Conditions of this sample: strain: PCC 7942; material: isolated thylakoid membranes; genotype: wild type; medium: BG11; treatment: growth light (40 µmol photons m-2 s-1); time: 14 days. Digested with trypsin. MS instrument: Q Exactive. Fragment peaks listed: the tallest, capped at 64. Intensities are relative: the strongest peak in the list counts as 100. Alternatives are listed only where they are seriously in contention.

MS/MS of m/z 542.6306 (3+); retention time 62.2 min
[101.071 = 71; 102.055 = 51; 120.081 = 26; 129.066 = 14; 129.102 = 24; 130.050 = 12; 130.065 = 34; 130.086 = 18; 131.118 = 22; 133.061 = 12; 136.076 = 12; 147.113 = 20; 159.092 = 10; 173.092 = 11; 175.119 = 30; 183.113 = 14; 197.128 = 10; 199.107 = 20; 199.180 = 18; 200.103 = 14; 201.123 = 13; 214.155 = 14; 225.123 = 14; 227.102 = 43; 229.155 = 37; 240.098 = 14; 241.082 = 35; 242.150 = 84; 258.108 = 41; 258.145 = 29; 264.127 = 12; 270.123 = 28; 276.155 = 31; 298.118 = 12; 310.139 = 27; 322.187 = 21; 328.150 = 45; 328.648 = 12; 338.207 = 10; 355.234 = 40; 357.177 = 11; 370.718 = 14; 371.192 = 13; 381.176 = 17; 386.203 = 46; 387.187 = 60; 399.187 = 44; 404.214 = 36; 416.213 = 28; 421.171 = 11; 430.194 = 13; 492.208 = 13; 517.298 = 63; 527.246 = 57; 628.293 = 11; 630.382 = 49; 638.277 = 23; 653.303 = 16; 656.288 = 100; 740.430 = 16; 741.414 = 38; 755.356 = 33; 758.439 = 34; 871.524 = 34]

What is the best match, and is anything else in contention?
* PETAQEVLQLIQEK | 99%

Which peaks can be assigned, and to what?
147.113 -> y1, 276.155 -> y2, 404.214 -> y3, 517.298 -> y4, 630.382 -> y5, 758.439 -> y6, 871.524 -> y7, 227.102 -> b2, 328.150 -> b3, 399.187 -> b4, 527.246 -> b5, 656.288 -> b6, 755.356 -> b7, 129.102 -> y1-H2O, 130.086 -> y1-NH3, 258.145 -> y2-H2O, 386.203 -> y3-H2O, 387.187 -> y3-NH3, 740.430 -> y6-H2O, 741.414 -> y6-NH3, 370.718 -> y6-H2O²⁺, 310.139 -> b3-H2O, 381.176 -> b4-H2O, 638.277 -> b6-H2O, 199.107 -> a2, 371.192 -> a4, 628.293 -> a6, 173.092 -> TA internal, 200.103 -> AQ internal, 214.155 -> LQ-CO internal, 240.098 -> QE-H2O internal, 242.150 -> LQ internal, 258.108 -> QE internal, 355.234 -> LQL internal, 357.177 -> QEV internal, 430.194 -> ETAQ internal, 101.071 -> imm(Q), 102.055 -> imm(E)